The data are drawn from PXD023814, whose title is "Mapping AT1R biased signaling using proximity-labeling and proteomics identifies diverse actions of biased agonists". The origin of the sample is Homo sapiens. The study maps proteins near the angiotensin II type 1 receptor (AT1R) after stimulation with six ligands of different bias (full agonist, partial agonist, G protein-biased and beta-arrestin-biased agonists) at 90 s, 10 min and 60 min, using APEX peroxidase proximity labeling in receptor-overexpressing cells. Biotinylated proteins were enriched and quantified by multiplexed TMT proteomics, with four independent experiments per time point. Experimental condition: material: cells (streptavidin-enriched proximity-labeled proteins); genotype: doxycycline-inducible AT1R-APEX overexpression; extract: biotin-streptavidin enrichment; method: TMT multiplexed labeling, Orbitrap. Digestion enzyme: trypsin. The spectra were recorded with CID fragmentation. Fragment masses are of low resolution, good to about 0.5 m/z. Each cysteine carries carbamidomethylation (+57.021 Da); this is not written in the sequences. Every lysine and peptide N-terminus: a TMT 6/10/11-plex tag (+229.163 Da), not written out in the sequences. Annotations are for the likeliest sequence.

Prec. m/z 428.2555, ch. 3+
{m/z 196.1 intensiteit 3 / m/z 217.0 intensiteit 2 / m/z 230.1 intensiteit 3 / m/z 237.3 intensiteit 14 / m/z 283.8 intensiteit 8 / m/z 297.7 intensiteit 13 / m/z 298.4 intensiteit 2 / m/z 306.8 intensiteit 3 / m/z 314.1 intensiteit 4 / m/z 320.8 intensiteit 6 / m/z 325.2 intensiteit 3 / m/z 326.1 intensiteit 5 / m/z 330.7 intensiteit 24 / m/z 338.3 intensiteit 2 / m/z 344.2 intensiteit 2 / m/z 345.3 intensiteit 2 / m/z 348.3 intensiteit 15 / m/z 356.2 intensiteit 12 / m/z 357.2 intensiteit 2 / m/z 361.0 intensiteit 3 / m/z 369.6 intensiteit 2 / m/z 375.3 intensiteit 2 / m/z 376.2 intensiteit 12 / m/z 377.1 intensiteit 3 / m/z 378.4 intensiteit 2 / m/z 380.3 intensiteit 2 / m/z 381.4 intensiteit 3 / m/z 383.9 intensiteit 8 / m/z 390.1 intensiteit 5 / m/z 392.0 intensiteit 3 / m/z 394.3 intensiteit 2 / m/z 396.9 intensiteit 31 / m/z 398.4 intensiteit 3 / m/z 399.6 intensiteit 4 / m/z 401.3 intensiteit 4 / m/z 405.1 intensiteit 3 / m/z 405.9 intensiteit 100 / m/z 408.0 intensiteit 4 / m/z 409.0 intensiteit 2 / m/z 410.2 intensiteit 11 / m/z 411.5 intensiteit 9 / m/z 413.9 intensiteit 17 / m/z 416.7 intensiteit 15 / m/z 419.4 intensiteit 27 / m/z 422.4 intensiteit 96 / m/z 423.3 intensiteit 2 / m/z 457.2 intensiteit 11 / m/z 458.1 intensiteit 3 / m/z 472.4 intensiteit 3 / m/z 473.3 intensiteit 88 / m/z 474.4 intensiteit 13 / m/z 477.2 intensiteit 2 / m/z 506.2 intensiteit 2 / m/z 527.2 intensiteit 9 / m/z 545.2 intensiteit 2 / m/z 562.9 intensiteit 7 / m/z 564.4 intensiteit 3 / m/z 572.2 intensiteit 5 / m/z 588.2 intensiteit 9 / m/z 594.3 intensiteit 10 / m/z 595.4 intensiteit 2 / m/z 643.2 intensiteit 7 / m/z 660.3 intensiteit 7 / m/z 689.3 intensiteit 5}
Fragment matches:
ion	m/z
y1 +K	376.2
y2 +P	473.3
y2^2	237.3
y3 +D	588.2
y4 +T	689.3
y5^2 +H	413.9
b1 +N	344.2
b2 +I	457.2
b3 +H	594.3
b3^2	297.7
b4^2 +T	348.3
b5^2 +D	405.9
b5-H2O^2	396.9
prec-H2O^3	422.4
y1 13C	377.1
b2 13C	458.1
y2 13C	474.4
b3 13C	595.4
Proposed peptide: NIHTDPK (confidence 0.99)
PTMs: only the fixed ones
Molecular formula: C51[13C]8H97N13[15N]2O16
Share of listed intensity explained: 64%
Cleavages seen: 6 of 6
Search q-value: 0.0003
Order taken from the database: none